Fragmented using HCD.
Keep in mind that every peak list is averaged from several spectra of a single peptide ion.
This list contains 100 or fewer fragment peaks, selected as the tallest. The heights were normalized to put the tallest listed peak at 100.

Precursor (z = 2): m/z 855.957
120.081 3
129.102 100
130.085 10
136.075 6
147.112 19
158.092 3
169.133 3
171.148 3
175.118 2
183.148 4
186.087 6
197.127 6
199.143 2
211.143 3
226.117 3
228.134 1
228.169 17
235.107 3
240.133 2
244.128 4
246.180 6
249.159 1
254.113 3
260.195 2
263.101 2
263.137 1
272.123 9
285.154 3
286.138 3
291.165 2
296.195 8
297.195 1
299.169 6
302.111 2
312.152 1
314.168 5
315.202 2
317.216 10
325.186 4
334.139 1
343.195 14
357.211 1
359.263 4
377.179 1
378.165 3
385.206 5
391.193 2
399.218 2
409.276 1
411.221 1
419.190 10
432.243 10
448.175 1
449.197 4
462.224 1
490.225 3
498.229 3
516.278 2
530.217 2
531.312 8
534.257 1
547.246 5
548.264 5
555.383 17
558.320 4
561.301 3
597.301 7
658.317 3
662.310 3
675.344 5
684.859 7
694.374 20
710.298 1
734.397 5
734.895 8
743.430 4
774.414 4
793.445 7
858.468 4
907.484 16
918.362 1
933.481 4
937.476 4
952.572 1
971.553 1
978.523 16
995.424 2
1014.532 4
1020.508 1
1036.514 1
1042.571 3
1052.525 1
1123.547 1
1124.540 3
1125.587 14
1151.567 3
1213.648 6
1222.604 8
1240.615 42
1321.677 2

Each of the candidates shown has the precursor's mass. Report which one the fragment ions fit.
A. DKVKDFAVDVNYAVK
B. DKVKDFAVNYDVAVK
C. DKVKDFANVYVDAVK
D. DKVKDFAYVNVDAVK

Candidate C. Looking at matched b and y ions, we get 11 for A, 13 for B, 15 for C and 13 for D.

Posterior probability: 99%
Identified fragments: 120.081 imm(F); 129.102 y1-H2O; 130.085 y1-NH3; 136.075 imm(Y); 147.112 y1; 226.117 b2-H2O; 228.169 y2-H2O; 244.128 b2; 246.180 y2; 285.154 internal ANV; 286.138 internal VDA; 315.202 a3; 317.216 y3; 325.186 b3-H2O; 334.139 internal DFA; 343.195 b3; 377.179 internal NVY; 378.165 internal YVD; 385.206 internal VDAV; 391.193 internal KDF; 432.243 y4; 448.175 internal DFAN; 449.197 internal YVDA; 531.312 y5; 684.859 y12^2+; 694.374 y6; 734.397 y13^2+; 734.895 y13^2+ 13C; 793.445 y7; 907.484 y8; 978.523 y9; 1125.587 y10; 1222.604 y11-H2O; 1240.615 y11